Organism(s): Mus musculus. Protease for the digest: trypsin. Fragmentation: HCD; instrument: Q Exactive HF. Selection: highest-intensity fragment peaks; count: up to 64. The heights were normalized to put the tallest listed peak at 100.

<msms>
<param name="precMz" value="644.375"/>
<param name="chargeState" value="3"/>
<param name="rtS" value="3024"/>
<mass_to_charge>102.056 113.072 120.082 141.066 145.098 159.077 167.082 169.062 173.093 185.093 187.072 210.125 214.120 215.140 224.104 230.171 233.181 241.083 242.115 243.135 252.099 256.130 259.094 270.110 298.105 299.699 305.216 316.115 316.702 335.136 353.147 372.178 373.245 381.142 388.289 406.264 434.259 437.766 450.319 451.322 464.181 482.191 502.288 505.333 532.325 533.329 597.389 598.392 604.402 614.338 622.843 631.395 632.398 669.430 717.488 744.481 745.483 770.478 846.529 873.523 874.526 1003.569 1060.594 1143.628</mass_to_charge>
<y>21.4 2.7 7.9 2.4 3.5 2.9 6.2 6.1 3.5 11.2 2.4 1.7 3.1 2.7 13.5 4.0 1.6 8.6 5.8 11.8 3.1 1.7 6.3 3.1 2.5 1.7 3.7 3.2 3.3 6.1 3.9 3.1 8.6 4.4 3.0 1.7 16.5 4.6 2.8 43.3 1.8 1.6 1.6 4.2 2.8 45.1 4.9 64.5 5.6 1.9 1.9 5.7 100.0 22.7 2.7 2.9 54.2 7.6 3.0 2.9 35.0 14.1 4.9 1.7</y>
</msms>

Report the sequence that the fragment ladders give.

Precursor m/z = 644.375, charge = 3+, neutral mass = 1930.103 Da.

For the y series, read from the C-terminus and start from water plus a proton (19.018):
y1 451.322: +432.304 = K(+304.21)
y2 598.392: +147.070 = F
y3 669.430: +71.038 = A
y4 770.478: +101.048 = T
Gap between the last y ion and the whole peptide (MH+): 1160.63 = a stretch of undetermined residues

The b series is read from the N-terminus and starts from a proton (1.007):
b1 434.259: +433.252 = E with the terminal +304.21
b2 533.329: +99.070 = V
b3 632.398: +99.069 = V
b4 745.483: +113.085 = L/I
b5 874.526: +129.043 = E
b6 1003.569: +129.043 = E
b7 1060.594: +57.025 = G

Joining the ladders at b 1060.594 and y 770.478: 101.05 = T

The peptide [TMTpro]-EVVLEEGTTAFK[TMTpro] is the match, with a theoretical mass of 1930.091 Da. These steps cannot tell L from I.

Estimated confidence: high
What each peak is: 102.06: immonium E; 120.08: immonium F; 141.07: internal-GT-H2O; 145.10: internal-TA-CO; 159.08: internal-GT; 169.06: internal-EG-H2O; 173.09: internal-TA; 187.07: internal-EG; 215.14: internal-LE-CO; 241.08: internal-EE-H2O; 243.14: internal-LE; 259.09: internal-EE; 298.11: internal-EEG-H2O; 299.70: y2^2+; 305.22: whole tag; 316.12: internal-EEG; 372.18: internal-LEE; 406.26: a1; 434.26: b1; 451.32: y1; 505.33: a2; 533.33: b2; 598.39: y2; 604.40: a3; 632.40: b3; 669.43: y3; 717.49: a4; 745.48: b4; 770.48: y4; 846.53: a5; 874.53: b5; 1003.57: b6; 1060.59: b7; 1143.63: b8-H2O